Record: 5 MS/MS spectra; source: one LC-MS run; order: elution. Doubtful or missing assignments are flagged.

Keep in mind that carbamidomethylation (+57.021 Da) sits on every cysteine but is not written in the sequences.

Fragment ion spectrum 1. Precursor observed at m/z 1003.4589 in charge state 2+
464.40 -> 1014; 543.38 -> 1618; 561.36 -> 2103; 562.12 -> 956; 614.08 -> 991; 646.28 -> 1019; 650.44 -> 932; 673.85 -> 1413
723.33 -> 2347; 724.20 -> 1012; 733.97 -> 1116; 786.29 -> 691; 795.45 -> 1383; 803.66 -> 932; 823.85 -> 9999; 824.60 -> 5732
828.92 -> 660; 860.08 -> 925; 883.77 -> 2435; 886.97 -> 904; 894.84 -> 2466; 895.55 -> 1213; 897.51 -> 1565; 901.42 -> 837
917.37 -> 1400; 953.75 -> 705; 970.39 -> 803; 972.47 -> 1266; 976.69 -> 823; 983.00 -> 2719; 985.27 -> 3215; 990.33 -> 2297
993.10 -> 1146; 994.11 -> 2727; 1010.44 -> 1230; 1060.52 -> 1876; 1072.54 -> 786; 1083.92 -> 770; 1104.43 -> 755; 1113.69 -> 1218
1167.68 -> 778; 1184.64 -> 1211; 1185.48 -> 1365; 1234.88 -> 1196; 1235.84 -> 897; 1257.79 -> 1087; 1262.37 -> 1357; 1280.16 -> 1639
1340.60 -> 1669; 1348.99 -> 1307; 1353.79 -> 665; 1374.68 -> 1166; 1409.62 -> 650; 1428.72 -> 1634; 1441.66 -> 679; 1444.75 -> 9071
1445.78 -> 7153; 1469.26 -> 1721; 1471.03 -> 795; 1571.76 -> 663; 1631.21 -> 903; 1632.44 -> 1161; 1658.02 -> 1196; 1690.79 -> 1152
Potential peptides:
1. TDASGEPQDGEDIILDAMK as its M+1 isotope | almost certain
Calculated monoisotopic mass: 2003.8994 Da
Matched intensity: 29%
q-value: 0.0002
Organism: Eubacterium limosum
Measured neutral mass: 2004.903 Da (M+1 peak)
Fragment matches:
464.40 -> 1014 y4; 543.38 -> 1618 b6-H2O; 561.36 -> 2103 b6; 562.12 -> 956 unassigned; 614.08 -> 991 unassigned; 646.28 -> 1019 unassigned; 650.44 -> 932 unassigned; 673.85 -> 1413 unassigned
723.33 -> 2347 unassigned; 724.20 -> 1012 unassigned; 733.97 -> 1116 unassigned; 786.29 -> 691 b8; 795.45 -> 1383 unassigned; 803.66 -> 932 y7; 823.85 -> 9999 unassigned; 824.60 -> 5732 unassigned
828.92 -> 660 unassigned; 860.08 -> 925 unassigned; 883.77 -> 2435 unassigned; 886.97 -> 904 unassigned; 894.84 -> 2466 unassigned; 895.55 -> 1213 unassigned; 897.51 -> 1565 unassigned; 901.42 -> 837 b9
917.37 -> 1400 unassigned; 953.75 -> 705 unassigned; 970.39 -> 803 unassigned; 972.47 -> 1266 unassigned; 976.69 -> 823 unassigned; 983.00 -> 2719 unassigned; 985.27 -> 3215 unassigned; 990.33 -> 2297 unassigned
993.10 -> 1146 unassigned; 994.11 -> 2727 prec-H2O++; 1010.44 -> 1230 unassigned; 1060.52 -> 1876 unassigned; 1072.54 -> 786 unassigned; 1083.92 -> 770 unassigned; 1104.43 -> 755 y10; 1113.69 -> 1218 unassigned
1167.68 -> 778 unassigned; 1184.64 -> 1211 b12-H2O; 1185.48 -> 1365 b12-NH3; 1234.88 -> 1196 unassigned; 1235.84 -> 897 unassigned; 1257.79 -> 1087 unassigned; 1262.37 -> 1357 unassigned; 1280.16 -> 1639 unassigned
1340.60 -> 1669 unassigned; 1348.99 -> 1307 unassigned; 1353.79 -> 665 unassigned; 1374.68 -> 1166 unassigned; 1409.62 -> 650 unassigned; 1428.72 -> 1634 b14; 1441.66 -> 679 unassigned; 1444.75 -> 9071 y13
1445.78 -> 7153 y13 isotope; 1469.26 -> 1721 unassigned; 1471.03 -> 795 unassigned; 1571.76 -> 663 unassigned; 1631.21 -> 903 unassigned; 1632.44 -> 1161 unassigned; 1658.02 -> 1196 unassigned; 1690.79 -> 1152 unassigned

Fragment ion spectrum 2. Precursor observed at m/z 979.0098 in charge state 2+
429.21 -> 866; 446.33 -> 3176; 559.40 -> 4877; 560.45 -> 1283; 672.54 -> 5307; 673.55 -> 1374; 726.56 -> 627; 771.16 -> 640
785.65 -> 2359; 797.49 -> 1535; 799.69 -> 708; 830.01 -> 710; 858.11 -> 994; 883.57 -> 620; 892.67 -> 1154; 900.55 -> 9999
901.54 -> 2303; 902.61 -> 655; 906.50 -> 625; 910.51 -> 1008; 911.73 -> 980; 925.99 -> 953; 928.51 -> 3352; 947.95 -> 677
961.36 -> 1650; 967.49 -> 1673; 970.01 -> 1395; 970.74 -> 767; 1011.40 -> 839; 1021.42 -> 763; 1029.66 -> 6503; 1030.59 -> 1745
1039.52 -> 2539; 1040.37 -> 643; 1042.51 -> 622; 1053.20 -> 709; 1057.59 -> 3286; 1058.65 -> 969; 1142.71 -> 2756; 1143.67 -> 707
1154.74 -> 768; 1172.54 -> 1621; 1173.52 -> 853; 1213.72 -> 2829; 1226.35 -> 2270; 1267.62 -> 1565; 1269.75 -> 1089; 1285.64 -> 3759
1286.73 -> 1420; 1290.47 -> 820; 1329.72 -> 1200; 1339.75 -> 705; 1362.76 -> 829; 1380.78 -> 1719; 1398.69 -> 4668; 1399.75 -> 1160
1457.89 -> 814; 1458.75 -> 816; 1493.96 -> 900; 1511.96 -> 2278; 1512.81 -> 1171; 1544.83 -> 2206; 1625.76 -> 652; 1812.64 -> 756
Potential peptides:
1. ELGLSEDALEN(deam)LIINNAK | almost certain
Calculated monoisotopic mass: 1956.0052 Da
Error: -0.1 ppm
Matched intensity: 80%
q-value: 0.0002
Organism: Eubacterium limosum
Measured neutral mass: 1956.005 Da
Fragment matches:
429.21 -> 866 y4-NH3; 446.33 -> 3176 y4; 559.40 -> 4877 y5; 560.45 -> 1283 y5 isotope; 672.54 -> 5307 y6; 673.55 -> 1374 y6 isotope; 726.56 -> 627 b7-H2O; 771.16 -> 640 unassigned
785.65 -> 2359 y7; 797.49 -> 1535 b8-H2O; 799.69 -> 708 unassigned; 830.01 -> 710 unassigned; 858.11 -> 994 y16++; 883.57 -> 620 y8-NH3; 892.67 -> 1154 unassigned; 900.55 -> 9999 y8
901.54 -> 2303 y8 isotope; 902.61 -> 655 unassigned; 906.50 -> 625 unassigned; 910.51 -> 1008 b9-H2O; 911.73 -> 980 unassigned; 925.99 -> 953 unassigned; 928.51 -> 3352 b9; 947.95 -> 677 unassigned
961.36 -> 1650 unassigned; 967.49 -> 1673 unassigned; 970.01 -> 1395 prec-H2O++; 970.74 -> 767 unassigned; 1011.40 -> 839 unassigned; 1021.42 -> 763 unassigned; 1029.66 -> 6503 y9; 1030.59 -> 1745 y9 isotope
1039.52 -> 2539 b10-H2O; 1040.37 -> 643 b10-H2O isotope; 1042.51 -> 622 unassigned; 1053.20 -> 709 unassigned; 1057.59 -> 3286 b10; 1058.65 -> 969 b10 isotope; 1142.71 -> 2756 y10; 1143.67 -> 707 y10 isotope
1154.74 -> 768 b11-H2O; 1172.54 -> 1621 b11; 1173.52 -> 853 b11 isotope; 1213.72 -> 2829 y11; 1226.35 -> 2270 unassigned; 1267.62 -> 1565 b12-H2O; 1269.75 -> 1089 unassigned; 1285.64 -> 3759 b12
1286.73 -> 1420 b12 isotope; 1290.47 -> 820 unassigned; 1329.72 -> 1200 unassigned; 1339.75 -> 705 unassigned; 1362.76 -> 829 unassigned; 1380.78 -> 1719 b13-H2O; 1398.69 -> 4668 b13; 1399.75 -> 1160 b13 isotope
1457.89 -> 814 y13; 1458.75 -> 816 y13 isotope; 1493.96 -> 900 unassigned; 1511.96 -> 2278 b14; 1512.81 -> 1171 b14 isotope; 1544.83 -> 2206 y14; 1625.76 -> 652 b15; 1812.64 -> 756 unassigned

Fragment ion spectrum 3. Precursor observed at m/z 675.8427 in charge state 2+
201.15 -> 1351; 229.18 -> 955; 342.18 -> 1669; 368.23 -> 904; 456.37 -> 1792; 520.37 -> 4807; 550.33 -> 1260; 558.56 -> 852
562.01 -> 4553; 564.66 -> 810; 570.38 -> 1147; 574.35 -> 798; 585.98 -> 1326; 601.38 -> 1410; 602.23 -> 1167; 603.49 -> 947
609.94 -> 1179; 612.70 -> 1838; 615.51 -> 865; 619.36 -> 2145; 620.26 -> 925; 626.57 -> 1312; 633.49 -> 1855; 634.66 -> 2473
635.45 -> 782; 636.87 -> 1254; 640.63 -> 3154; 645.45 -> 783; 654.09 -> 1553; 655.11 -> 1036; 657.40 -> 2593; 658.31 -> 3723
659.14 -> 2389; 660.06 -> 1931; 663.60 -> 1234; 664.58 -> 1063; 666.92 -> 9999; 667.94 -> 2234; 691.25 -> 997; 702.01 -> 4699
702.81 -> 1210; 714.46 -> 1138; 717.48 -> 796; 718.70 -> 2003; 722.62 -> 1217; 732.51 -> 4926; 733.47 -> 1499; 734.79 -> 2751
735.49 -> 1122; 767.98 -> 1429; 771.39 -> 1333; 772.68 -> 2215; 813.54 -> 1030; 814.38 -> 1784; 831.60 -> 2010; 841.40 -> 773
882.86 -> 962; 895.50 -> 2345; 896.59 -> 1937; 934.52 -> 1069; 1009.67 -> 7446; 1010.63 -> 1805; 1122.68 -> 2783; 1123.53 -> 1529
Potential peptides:
1. N(deam)LLNYVIDEEK | almost certain
Calculated monoisotopic mass: 1349.6715 Da
Error: -0.5 ppm
Matched intensity: 45%
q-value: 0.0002
Organism: Eubacterium limosum
Measured neutral mass: 1349.671 Da
Fragment matches:
201.15 -> 1351 unassigned; 229.18 -> 955 b2; 342.18 -> 1669 b3; 368.23 -> 904 unassigned; 456.37 -> 1792 b4; 520.37 -> 4807 y4; 550.33 -> 1260 unassigned; 558.56 -> 852 unassigned
562.01 -> 4553 y9++; 564.66 -> 810 unassigned; 570.38 -> 1147 unassigned; 574.35 -> 798 unassigned; 585.98 -> 1326 unassigned; 601.38 -> 1410 b5-H2O; 602.23 -> 1167 unassigned; 603.49 -> 947 unassigned
609.94 -> 1179 unassigned; 612.70 -> 1838 unassigned; 615.51 -> 865 unassigned; 619.36 -> 2145 b5; 620.26 -> 925 b5 isotope; 626.57 -> 1312 unassigned; 633.49 -> 1855 y5; 634.66 -> 2473 unassigned
635.45 -> 782 unassigned; 636.87 -> 1254 unassigned; 640.63 -> 3154 unassigned; 645.45 -> 783 unassigned; 654.09 -> 1553 unassigned; 655.11 -> 1036 unassigned; 657.40 -> 2593 unassigned; 658.31 -> 3723 unassigned
659.14 -> 2389 unassigned; 660.06 -> 1931 unassigned; 663.60 -> 1234 unassigned; 664.58 -> 1063 unassigned; 666.92 -> 9999 prec-H2O++; 667.94 -> 2234 unassigned; 691.25 -> 997 unassigned; 702.01 -> 4699 unassigned
702.81 -> 1210 unassigned; 714.46 -> 1138 y6-H2O; 717.48 -> 796 unassigned; 718.70 -> 2003 unassigned; 722.62 -> 1217 unassigned; 732.51 -> 4926 y6; 733.47 -> 1499 y6 isotope; 734.79 -> 2751 unassigned
735.49 -> 1122 unassigned; 767.98 -> 1429 unassigned; 771.39 -> 1333 unassigned; 772.68 -> 2215 unassigned; 813.54 -> 1030 b7-H2O; 814.38 -> 1784 unassigned; 831.60 -> 2010 b7; 841.40 -> 773 unassigned
882.86 -> 962 unassigned; 895.50 -> 2345 y7; 896.59 -> 1937 unassigned; 934.52 -> 1069 unassigned; 1009.67 -> 7446 y8; 1010.63 -> 1805 y8 isotope; 1122.68 -> 2783 y9; 1123.53 -> 1529 y9 isotope

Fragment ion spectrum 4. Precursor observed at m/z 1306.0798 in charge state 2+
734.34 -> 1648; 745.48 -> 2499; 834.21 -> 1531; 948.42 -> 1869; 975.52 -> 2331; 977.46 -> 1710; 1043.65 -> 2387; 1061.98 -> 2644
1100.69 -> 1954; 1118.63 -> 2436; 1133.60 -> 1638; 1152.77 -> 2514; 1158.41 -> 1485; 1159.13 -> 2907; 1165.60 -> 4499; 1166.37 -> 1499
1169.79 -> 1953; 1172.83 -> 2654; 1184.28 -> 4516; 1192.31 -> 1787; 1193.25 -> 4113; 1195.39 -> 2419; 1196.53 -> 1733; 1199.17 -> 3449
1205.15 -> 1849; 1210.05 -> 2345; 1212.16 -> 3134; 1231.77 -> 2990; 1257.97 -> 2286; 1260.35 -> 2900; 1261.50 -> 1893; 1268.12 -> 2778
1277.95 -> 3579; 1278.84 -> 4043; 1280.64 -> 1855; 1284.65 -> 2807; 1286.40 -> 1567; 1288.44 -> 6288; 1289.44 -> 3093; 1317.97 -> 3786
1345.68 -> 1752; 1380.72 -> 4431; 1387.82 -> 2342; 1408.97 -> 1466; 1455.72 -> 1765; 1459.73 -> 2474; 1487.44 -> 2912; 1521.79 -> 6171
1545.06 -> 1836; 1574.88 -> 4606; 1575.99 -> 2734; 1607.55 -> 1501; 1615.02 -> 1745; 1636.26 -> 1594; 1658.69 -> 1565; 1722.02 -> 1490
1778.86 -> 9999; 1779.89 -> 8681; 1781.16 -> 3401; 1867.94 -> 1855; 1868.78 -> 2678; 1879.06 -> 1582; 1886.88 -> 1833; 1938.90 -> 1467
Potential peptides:
1. DENN(deam)EMVGFDIDMGNAIAEELGVK | about even
2. DEN(deam)NEMVGFDIDMGNAIAEELGVK | about even
The fragments leave the site open.
Organism: Eubacterium limosum
Measured neutral mass: 2610.145 Da
Fragment matches (first sequence):
734.34 -> 1648 b6; 745.48 -> 2499 y7; 834.21 -> 1531 unassigned; 948.42 -> 1869 unassigned; 975.52 -> 2331 unassigned; 977.46 -> 1710 unassigned; 1043.65 -> 2387 y10; 1061.98 -> 2644 unassigned
1100.69 -> 1954 y11; 1118.63 -> 2436 unassigned; 1133.60 -> 1638 unassigned; 1152.77 -> 2514 unassigned; 1158.41 -> 1485 unassigned; 1159.13 -> 2907 unassigned; 1165.60 -> 4499 unassigned; 1166.37 -> 1499 unassigned
1169.79 -> 1953 unassigned; 1172.83 -> 2654 unassigned; 1184.28 -> 4516 y22++; 1192.31 -> 1787 unassigned; 1193.25 -> 4113 unassigned; 1195.39 -> 2419 unassigned; 1196.53 -> 1733 unassigned; 1199.17 -> 3449 unassigned
1205.15 -> 1849 unassigned; 1210.05 -> 2345 unassigned; 1212.16 -> 3134 unassigned; 1231.77 -> 2990 y12; 1257.97 -> 2286 unassigned; 1260.35 -> 2900 unassigned; 1261.50 -> 1893 unassigned; 1268.12 -> 2778 unassigned
1277.95 -> 3579 unassigned; 1278.84 -> 4043 unassigned; 1280.64 -> 1855 unassigned; 1284.65 -> 2807 unassigned; 1286.40 -> 1567 unassigned; 1288.44 -> 6288 unassigned; 1289.44 -> 3093 unassigned; 1317.97 -> 3786 unassigned
1345.68 -> 1752 unassigned; 1380.72 -> 4431 b12; 1387.82 -> 2342 unassigned; 1408.97 -> 1466 unassigned; 1455.72 -> 1765 unassigned; 1459.73 -> 2474 y14; 1487.44 -> 2912 unassigned; 1521.79 -> 6171 unassigned
1545.06 -> 1836 unassigned; 1574.88 -> 4606 y15; 1575.99 -> 2734 y15 isotope; 1607.55 -> 1501 unassigned; 1615.02 -> 1745 unassigned; 1636.26 -> 1594 unassigned; 1658.69 -> 1565 unassigned; 1722.02 -> 1490 y16
1778.86 -> 9999 y17; 1779.89 -> 8681 y17 isotope; 1781.16 -> 3401 unassigned; 1867.94 -> 1855 unassigned; 1868.78 -> 2678 unassigned; 1879.06 -> 1582 unassigned; 1886.88 -> 1833 unassigned; 1938.90 -> 1467 unassigned

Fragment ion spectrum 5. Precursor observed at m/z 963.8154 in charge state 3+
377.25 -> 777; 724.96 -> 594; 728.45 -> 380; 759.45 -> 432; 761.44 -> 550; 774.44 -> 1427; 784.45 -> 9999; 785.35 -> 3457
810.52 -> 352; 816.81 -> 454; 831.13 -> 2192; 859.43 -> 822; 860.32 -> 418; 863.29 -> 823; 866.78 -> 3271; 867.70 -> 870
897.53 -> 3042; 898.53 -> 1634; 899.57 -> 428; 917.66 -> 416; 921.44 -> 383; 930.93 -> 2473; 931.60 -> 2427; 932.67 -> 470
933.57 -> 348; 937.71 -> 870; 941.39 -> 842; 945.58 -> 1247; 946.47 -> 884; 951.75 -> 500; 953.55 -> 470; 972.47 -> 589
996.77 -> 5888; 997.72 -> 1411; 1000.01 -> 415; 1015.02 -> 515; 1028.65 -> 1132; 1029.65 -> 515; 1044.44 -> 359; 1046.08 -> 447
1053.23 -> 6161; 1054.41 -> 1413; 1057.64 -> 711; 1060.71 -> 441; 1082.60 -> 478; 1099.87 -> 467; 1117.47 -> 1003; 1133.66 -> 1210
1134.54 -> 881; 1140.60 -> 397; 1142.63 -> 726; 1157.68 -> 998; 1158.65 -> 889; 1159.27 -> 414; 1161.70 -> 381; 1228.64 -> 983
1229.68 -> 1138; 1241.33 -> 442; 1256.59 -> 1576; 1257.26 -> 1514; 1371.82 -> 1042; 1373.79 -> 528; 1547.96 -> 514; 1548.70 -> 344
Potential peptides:
1. IYLDNAATTAVDEAVLAEMLPYFTEK as its M+1 isotope | highly likely
Calculated monoisotopic mass: 2887.4201 Da
Matched intensity: 67%
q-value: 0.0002
Measured neutral mass: 2888.424 Da (M+1 peak)
Fragment matches:
377.25 -> 777 y3; 724.96 -> 594 b14++; 728.45 -> 380 unassigned; 759.45 -> 432 unassigned; 761.44 -> 550 b7; 774.44 -> 1427 b15++; 784.45 -> 9999 y6; 785.35 -> 3457 y6 isotope
810.52 -> 352 unassigned; 816.81 -> 454 unassigned; 831.13 -> 2192 b16++; 859.43 -> 822 unassigned; 860.32 -> 418 unassigned; 863.29 -> 823 unassigned; 866.78 -> 3271 b17++; 867.70 -> 870 unassigned
897.53 -> 3042 y7; 898.53 -> 1634 y7 isotope; 899.57 -> 428 unassigned; 917.66 -> 416 unassigned; 921.44 -> 383 unassigned; 930.93 -> 2473 b18++; 931.60 -> 2427 unassigned; 932.67 -> 470 unassigned
933.57 -> 348 unassigned; 937.71 -> 870 unassigned; 941.39 -> 842 unassigned; 945.58 -> 1247 b9-H2O; 946.47 -> 884 unassigned; 951.75 -> 500 unassigned; 953.55 -> 470 unassigned; 972.47 -> 589 unassigned
996.77 -> 5888 b19++; 997.72 -> 1411 unassigned; 1000.01 -> 415 unassigned; 1015.02 -> 515 unassigned; 1028.65 -> 1132 y8; 1029.65 -> 515 y8 isotope; 1044.44 -> 359 unassigned; 1046.08 -> 447 unassigned
1053.23 -> 6161 b20++; 1054.41 -> 1413 unassigned; 1057.64 -> 711 unassigned; 1060.71 -> 441 unassigned; 1082.60 -> 478 unassigned; 1099.87 -> 467 unassigned; 1117.47 -> 1003 unassigned; 1133.66 -> 1210 b11
1134.54 -> 881 b11 isotope; 1140.60 -> 397 y9-NH3; 1142.63 -> 726 unassigned; 1157.68 -> 998 y9; 1158.65 -> 889 y9 isotope; 1159.27 -> 414 unassigned; 1161.70 -> 381 unassigned; 1228.64 -> 983 y10
1229.68 -> 1138 unassigned; 1241.33 -> 442 y23-H2O++; 1256.59 -> 1576 b23++; 1257.26 -> 1514 unassigned; 1371.82 -> 1042 b25++; 1373.79 -> 528 unassigned; 1547.96 -> 514 b15; 1548.70 -> 344 unassigned

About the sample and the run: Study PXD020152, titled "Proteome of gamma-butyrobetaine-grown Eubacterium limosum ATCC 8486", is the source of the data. The analysed material came from Eubacterium limosum. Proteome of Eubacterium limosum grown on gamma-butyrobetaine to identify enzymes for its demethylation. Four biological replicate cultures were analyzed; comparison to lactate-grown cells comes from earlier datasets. Peptides were produced with trypsin as the protease. MS/MS acquired on Orbitrap Fusion. Fragment tolerance: 0.5 m/z.